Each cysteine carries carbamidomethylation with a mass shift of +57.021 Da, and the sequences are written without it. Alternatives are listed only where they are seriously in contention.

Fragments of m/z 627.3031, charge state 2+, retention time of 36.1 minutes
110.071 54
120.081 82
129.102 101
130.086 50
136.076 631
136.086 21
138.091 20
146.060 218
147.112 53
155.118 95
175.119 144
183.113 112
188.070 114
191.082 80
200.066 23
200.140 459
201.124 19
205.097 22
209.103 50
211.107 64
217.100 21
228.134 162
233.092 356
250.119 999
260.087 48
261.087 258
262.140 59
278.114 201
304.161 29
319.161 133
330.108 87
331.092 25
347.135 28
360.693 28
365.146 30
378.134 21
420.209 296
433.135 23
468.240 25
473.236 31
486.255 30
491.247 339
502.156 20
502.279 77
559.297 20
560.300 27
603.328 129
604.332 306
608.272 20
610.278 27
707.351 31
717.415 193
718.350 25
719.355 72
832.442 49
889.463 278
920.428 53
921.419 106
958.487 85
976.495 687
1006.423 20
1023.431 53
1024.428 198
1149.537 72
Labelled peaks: {"y(1)-H2O": 129.102, "y(1)-NH3": 130.086, "immonium Y": 136.076, "y(1)": 147.112, "a(2)": 250.119, "int. SGD": 260.087, "b(2)-NH3": 261.087, "y(2)": 262.140, "b(2)": 278.114, "y(3)": 319.161, "b(3)-H2O": 347.135, "b(3)": 365.146, "y(4)": 420.209, "y(5)-H2O": 473.236, "y(5)": 491.247, "y(6)": 604.332, "y(7)": 717.415, "y(8)": 832.442, "y(9)": 889.463, "y(10)-H2O": 958.487, "y(10)": 976.495}
Ranking:
  NYSGDLLATGDK | near certain, 99%
Chemical formula: C53H84N14O21 | Calculated monoisotopic mass: 1252.5935 Da | Error: -1.5 ppm | Matched intensity: 59% | Neutral mass: 1252.592 Da | Stretches of unproven order: N1-Y2

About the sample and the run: The analysed material came from Homo sapiens. Fragmentation mode: HCD.